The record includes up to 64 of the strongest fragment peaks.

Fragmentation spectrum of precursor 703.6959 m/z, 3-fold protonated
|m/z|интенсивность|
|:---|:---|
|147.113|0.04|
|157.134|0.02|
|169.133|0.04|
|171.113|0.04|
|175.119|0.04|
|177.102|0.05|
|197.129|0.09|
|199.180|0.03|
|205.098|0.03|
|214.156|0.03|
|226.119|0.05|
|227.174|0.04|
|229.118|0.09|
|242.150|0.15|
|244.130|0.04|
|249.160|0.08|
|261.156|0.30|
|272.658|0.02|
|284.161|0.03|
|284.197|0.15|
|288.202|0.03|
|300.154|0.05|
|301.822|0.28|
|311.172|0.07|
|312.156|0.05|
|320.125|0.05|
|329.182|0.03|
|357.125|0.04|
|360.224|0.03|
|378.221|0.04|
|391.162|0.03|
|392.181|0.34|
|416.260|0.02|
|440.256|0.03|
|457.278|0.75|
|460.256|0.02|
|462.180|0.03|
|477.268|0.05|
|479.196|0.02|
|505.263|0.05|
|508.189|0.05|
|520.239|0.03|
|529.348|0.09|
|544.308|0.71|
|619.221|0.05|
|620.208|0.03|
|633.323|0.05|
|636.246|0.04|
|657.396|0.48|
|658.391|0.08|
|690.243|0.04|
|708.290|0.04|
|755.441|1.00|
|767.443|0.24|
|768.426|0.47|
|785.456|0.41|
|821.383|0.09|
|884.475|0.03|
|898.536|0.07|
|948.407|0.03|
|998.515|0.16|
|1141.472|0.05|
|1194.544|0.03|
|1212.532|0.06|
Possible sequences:
- LDYIQGMGFDAIQISPVNK, confident
Modified residues: none
Precursor mass error: +2.2 ppm
Explained intensity: 64%
Bond coverage: 13 of 18
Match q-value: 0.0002
Observed mass: 2108.066 Da
Order not fixed by the main ion series: L1-D2, G6-M7, G8-A11
Annotation: y1 at 147.113 | int PV-CO at 169.133 | int GF-CO at 177.102 | int PV at 197.129 | int GF at 205.098 | int IQ-CO at 214.156 | b2 at 229.118 | int IQ at 242.150 | y2-NH3 at 244.130 | y2 at 261.156 | y5++ at 272.658 | int SPV at 284.161 | int DAI at 300.154 | int PVN at 311.172 | int GFD at 320.125 | int QIS at 329.182 | y3 at 360.224 | int GFDA at 391.162 | b3 at 392.181 | y4 at 457.278 | a4 at 477.268 | b4 at 505.263 | int DYIQ at 520.239 | y5 at 544.308 | b5 at 633.323 | y6 at 657.396 | y7-H2O at 767.443 | y7-NH3 at 768.426 | y7 at 785.456 | b7 at 821.383 | y8 at 898.536
Likely interfering peptide: GLILEGFYAM[Oxidation]NEPELQIR [z=3] - b2 at 171.113 | y1 at 175.119 | b3 at 284.197 | y2 at 288.202 | y3 at 416.260 | y4 at 529.348 | y5 at 658.391 | y6 at 755.441

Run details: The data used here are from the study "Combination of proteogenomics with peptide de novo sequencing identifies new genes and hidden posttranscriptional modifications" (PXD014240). The sample originates from Sordaria macrospora. Sample details: strain: R19027 (wild type); genotype: wild type; genome: PRJNA391581; material: mycelium; time: 7 days; medium: BMM liquid medium; method: trypsin digestion, pH 8. Digestion: trypsin.